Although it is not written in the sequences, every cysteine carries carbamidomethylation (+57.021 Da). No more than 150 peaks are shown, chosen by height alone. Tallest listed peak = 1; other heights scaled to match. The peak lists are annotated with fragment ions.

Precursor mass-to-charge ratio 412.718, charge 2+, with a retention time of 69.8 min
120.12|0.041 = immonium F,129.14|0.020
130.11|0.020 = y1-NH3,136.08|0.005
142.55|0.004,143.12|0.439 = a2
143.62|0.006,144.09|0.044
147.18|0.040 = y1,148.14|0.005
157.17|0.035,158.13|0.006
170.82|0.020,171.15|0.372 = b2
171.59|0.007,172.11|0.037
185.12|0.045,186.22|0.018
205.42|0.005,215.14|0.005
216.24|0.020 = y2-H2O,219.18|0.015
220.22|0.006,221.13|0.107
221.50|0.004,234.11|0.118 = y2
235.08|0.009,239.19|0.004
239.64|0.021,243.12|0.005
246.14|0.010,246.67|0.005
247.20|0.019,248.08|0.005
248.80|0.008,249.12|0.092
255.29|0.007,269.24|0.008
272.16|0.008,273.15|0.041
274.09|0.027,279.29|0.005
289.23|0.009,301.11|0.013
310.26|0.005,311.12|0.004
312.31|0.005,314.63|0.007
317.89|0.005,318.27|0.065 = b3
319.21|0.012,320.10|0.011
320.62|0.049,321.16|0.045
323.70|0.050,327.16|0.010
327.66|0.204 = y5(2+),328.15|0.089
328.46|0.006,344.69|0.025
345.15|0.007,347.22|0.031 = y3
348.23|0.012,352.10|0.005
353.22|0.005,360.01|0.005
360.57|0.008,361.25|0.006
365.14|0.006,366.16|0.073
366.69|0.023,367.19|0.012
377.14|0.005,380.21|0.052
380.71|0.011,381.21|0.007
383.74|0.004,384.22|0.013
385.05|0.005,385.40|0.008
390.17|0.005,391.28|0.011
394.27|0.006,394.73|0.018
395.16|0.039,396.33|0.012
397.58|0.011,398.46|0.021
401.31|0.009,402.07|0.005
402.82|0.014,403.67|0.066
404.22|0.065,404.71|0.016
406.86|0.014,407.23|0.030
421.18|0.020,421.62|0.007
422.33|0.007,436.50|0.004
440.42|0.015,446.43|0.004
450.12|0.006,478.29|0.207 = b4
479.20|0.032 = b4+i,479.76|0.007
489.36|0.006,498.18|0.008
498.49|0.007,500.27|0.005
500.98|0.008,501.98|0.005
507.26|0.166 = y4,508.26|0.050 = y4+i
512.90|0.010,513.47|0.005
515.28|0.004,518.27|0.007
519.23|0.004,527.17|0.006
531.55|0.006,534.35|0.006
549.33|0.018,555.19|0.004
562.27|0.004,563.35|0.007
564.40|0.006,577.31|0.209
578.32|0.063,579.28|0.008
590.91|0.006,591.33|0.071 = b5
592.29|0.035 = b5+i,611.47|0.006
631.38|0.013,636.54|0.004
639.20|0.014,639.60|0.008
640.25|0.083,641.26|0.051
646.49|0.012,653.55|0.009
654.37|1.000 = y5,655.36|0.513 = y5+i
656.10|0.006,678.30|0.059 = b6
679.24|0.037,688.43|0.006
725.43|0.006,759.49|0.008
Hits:
- GLFCLSK (confidence 99%)
Formula: C37H61N9O10S
Calculated mass: 823.4262 Da
Bonds covered: 5 of 6
Source protein: thermospermine synthase (AB1Y20_002426, A0AB34JAM2)
Protein positions: 272-278
Taxon: Prymnesium parvum
Observed mass: 823.421 Da
Order not fixed by the main ion series: G1-L2

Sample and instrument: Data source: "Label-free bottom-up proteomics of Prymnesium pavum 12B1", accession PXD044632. The biological material was derived from Prymnesium parvum. The sample: strain: 12B1; material: lyophilized cell pellet; extract: tryptic peptides (urea/SDS lysate). The proteins had been digested by trypsin. Recorded with CID fragmentation (instrument: Orbitrap Fusion). MS2 resolution: low (0.5 m/z tolerance).